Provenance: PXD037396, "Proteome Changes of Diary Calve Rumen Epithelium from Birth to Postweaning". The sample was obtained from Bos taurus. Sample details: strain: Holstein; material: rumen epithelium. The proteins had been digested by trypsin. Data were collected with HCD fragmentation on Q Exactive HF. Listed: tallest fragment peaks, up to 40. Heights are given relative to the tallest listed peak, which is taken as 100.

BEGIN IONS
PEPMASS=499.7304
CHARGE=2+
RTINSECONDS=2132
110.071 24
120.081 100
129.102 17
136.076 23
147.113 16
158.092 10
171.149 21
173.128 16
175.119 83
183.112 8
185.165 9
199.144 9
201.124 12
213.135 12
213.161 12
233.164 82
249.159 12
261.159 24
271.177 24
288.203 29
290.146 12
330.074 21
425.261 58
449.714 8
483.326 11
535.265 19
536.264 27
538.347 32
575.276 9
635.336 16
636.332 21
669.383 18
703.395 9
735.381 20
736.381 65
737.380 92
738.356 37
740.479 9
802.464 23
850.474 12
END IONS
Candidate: C(pyrocam)GEMLHIR, fair
Observed mass: 997.446 Da
Ion assignments:
175.119 → y_1
425.261 → y_3
538.347 → y_4
288.203 → y_2
261.159 → y_4-NH3^2
110.071 → imm. H
271.177 → y_2-NH3
330.074 → b_3
669.383 → y_5
158.092 → y_1-NH3